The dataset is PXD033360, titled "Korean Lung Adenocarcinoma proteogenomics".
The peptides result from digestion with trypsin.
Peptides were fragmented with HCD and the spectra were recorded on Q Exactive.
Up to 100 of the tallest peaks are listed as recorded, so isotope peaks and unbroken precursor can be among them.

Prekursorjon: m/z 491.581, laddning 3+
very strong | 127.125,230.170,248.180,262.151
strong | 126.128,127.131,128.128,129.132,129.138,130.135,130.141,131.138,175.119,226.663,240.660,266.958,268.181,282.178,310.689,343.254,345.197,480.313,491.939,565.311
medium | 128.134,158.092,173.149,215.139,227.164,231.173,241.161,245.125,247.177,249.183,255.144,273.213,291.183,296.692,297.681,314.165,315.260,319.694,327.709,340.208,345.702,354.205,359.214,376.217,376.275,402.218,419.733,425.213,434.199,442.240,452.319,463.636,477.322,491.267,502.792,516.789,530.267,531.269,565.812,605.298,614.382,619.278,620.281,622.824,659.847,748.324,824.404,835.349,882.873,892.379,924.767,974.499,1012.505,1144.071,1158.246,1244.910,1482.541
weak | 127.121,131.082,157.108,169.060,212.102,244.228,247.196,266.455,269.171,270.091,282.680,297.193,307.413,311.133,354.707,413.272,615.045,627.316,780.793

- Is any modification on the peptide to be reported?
  Yes. What should be reported: a TMT 6/10/11-plex tag on the N-terminus.

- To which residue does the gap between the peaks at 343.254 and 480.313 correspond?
  The gap amounts to 137.059; the matching residue is histidine (H) at residue mass 137.059.

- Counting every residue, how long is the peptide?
  12 residues long.

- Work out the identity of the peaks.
  - reporter, 126.128
- reporter, 127.121
- reporter, 127.125
- reporter, 127.131
- reporter, 128.128
- reporter, 128.134
- reporter, 129.132
- reporter, 129.138
- reporter, 130.135
- reporter, 130.141
- reporter, 131.138
- y1-H2O, 157.108
- y1-NH3, 158.092
- y1, 175.119
- whole tag, 230.170
- whole tag isotope, 231.173
- b2 2+, 240.660
- b2 2+ isotope, 241.161
- y2-NH3, 245.125
- y2, 262.151
- b3-H2O 2+, 282.178
- b3-H2O 2+ isotope, 282.680
- b3 2+, 291.183
- b4-H2O 2+, 310.689
- a1, 315.260
- b4 2+, 319.694
- b1, 343.254
- b5-H2O 2+, 354.205
- b5-H2O 2+ isotope, 354.707
- y4, 434.199
- a2, 452.319
- b2, 480.313
- y6, 619.278
- y6 isotope, 620.281
- y7, 748.324
- y8, 835.349
- y9, 892.379

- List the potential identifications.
  [TMT6plex]-LHTGSEGQGDSR
Chance of being right: 99%
Other candidates: none close

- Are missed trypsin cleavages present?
  Count: 0.

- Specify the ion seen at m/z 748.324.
  m/z 748.324 corresponds to y7, i.e. the last 7 residues (EGQGDSR), charge 1+.

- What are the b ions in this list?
  b1, b2, b3 and b4.

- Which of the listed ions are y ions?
  y1, y2, y4, y6, y7, y8 and y9.